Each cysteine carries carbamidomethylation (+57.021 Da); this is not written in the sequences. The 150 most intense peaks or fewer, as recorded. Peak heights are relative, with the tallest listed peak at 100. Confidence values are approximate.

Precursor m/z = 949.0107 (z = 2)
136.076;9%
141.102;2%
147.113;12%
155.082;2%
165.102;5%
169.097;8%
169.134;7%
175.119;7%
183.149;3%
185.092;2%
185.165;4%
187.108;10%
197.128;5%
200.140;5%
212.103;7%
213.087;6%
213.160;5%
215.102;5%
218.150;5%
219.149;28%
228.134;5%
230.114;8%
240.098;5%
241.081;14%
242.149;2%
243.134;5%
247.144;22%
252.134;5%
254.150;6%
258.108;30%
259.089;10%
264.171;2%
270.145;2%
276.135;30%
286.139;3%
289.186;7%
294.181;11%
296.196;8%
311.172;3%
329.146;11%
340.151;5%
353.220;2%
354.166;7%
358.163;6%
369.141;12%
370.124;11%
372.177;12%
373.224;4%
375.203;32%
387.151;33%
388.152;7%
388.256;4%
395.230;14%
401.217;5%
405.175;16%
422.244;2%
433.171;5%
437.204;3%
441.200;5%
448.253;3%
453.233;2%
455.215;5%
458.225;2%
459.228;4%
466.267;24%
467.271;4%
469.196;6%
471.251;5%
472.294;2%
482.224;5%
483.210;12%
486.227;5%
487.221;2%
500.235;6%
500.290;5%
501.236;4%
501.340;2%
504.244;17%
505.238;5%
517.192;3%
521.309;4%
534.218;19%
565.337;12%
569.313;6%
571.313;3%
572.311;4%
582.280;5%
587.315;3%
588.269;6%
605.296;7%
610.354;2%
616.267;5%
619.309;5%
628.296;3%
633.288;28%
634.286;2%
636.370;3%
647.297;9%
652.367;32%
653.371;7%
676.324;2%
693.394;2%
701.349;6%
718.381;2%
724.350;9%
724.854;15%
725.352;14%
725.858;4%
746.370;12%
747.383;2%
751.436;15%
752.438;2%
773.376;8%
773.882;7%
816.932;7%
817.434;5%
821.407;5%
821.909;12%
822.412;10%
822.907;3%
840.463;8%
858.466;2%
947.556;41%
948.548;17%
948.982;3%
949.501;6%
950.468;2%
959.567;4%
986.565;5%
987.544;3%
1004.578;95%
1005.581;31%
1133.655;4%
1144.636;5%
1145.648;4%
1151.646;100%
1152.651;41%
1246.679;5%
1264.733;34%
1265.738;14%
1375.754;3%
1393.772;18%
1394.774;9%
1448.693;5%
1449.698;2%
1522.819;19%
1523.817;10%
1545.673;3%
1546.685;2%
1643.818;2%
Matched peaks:
y1 +K	147.113
y2 +F	294.181
y3 +T	395.230
y4 +A	466.267
y5 +V	565.337
y6 +S	652.367
y7 +V	751.436
y10 +GPV	1004.578
y11 +F	1151.646
y12 +I	1264.733
y13 +E	1393.772
y14 +E	1522.819
b2 +VF	247.144
b3 +Q	375.203
b4 +E	504.244
b5 +E	633.288
b6 +I	746.370
y4-H2O	448.253
y10-H2O	986.565
y10-NH3	987.544
y13-H2O	1375.754
y15-H2O++	816.932
b4-NH3	487.221
b5-NH3	616.267
a2	219.149
a5	605.296
a6	718.381
internal GP	155.082
internal VS-H2O	169.097
internal PV-CO	169.134
internal VS	187.108
internal PV	197.128
internal QE-CO	230.114
internal QE-H2O	240.098
internal EI	243.134
internal GPV	254.150
internal QE	258.108
internal FQ	276.135
internal PVV	296.196
internal GPVV	353.220
internal EEI-H2O	354.166
internal QEE-H2O	369.141
internal EEI	372.177
internal QEE	387.151
internal FGPV	401.217
internal FQE	405.175
internal QEEI	500.235
internal FQEE	534.218
internal QEE isotope	388.152
y4 isotope	467.271
internal QEEI isotope	501.236
b5 isotope	634.286
y6 isotope	653.371
y7 isotope	752.438
y15-H2O++ isotope	817.434
y10 isotope	1005.581
y11 isotope	1152.651
y12 isotope	1265.738
y13 isotope	1394.774
y14 isotope	1523.817
Match: VFQEEIFGPVVSVATFK (very strong)
Elemental formula: C91H137N19O25; Calculated mass: 1896.0033 Da; Error: +1.9 ppm; Explained intensity: 65%; Bonds covered: 13 of 16; Source protein: Aldehyde dehydrogenase family protein (MXAN_5040, Q1D2C8); Position in protein: 398-414; Observed mass: 1896.007 Da; Order not shown by the fragments: V1-F2, G8-V10

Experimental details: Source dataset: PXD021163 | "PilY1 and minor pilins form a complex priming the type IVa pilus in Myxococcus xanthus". The origin of the sample is Myxococcus xanthus DK 1622. Sample conditions: strain: DK1622 derivative. The protein sample was treated with trypsin for digestion. Instrument | Q Exactive.